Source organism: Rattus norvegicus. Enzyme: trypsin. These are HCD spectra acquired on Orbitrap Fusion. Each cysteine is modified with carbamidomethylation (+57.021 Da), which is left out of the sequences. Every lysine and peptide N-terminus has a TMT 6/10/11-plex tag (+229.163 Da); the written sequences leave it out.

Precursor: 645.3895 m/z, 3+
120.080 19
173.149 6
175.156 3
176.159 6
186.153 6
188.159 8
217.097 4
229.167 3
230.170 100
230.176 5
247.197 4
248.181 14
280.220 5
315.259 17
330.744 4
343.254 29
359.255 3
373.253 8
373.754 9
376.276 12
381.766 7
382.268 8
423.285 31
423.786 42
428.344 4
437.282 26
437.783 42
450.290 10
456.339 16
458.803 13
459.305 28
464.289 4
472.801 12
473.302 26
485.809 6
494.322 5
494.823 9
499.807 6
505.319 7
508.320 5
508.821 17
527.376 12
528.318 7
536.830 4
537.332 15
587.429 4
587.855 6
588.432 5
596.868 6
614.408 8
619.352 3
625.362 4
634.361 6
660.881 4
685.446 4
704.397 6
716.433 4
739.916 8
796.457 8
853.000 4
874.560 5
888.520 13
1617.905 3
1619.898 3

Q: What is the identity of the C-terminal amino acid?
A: K, lysine.

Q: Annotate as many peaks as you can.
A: tag ion (230.17), a1 (315.26), b1 (343.25), y1 (376.28), a2 (428.34), b2 (456.34), y2 (505.32), b3 (527.38), b4 (614.41), y7²⁺ (625.36), y3 (634.36), y8²⁺ (660.88), b5 (685.45), y9²⁺ (704.40), y10²⁺ (739.92), y11²⁺ (796.46)

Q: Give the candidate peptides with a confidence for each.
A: LLASAGSNKEEK
Confidence in the match: secure, 99%

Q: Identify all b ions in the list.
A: b1, b2, b3, b4 and b5.

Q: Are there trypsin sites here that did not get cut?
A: It contains 1, located after K9.